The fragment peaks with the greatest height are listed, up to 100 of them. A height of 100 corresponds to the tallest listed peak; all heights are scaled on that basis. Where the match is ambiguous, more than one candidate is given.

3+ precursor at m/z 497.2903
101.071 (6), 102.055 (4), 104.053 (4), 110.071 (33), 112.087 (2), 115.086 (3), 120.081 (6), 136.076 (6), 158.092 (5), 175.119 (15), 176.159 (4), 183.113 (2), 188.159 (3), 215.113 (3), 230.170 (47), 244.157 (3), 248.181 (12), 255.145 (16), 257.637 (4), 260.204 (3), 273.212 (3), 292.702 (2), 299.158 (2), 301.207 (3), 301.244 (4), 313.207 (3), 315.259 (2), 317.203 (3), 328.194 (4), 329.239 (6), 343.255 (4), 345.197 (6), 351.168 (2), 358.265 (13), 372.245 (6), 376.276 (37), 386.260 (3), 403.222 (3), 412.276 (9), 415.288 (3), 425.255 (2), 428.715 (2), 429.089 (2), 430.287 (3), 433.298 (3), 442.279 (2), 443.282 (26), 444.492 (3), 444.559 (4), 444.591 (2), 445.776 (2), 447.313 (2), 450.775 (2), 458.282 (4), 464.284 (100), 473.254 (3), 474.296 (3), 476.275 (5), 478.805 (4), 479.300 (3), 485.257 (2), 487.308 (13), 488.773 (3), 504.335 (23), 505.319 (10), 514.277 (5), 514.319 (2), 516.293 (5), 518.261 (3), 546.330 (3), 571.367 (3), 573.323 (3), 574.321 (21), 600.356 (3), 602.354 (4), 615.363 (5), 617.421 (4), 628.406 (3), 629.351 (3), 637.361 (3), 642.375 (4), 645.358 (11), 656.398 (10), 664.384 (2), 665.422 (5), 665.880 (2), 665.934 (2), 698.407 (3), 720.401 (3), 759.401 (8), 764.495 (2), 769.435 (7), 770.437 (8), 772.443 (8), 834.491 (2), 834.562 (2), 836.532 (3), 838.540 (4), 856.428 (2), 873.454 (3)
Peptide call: (tmt)-AAAMANNLQK(tmt)
Confidence: high, 99%
Other candidates: none in contention
PTMs: a TMT 6/10/11-plex tag on the N-terminus and a TMT 6/10/11-plex tag on K10; Chemical formula: C58[13C]8H114N16[15N]2O18S; Precursor error: +0.2 ppm; Explained intensity: 35%; Cleavages seen: 9 of 9; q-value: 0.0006; Species: Rattus norvegicus; Stretches of unproven order: none
Fragment annotation: 101.071 = immonium Q; 104.053 = immonium M; 230.170 = tag ion; 244.157 = y2-NH3^2; 273.212 = a1; 301.207 = b1; 358.265 = y1-H2O; 372.245 = b2; 376.276 = y1; 415.288 = a3; 443.282 = b3; 487.308 = y2-NH3; 504.335 = y2; 546.330 = a4; 574.321 = b4; 617.421 = y3; 645.358 = b5; 759.401 = b6; 856.428 = b7-NH3; 873.454 = b7

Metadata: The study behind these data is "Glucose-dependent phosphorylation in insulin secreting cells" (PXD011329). This sample is of Rattus norvegicus origin. The peptides result from digestion with trypsin. The mass spectrometer used for acquisition was LTQ Orbitrap Elite.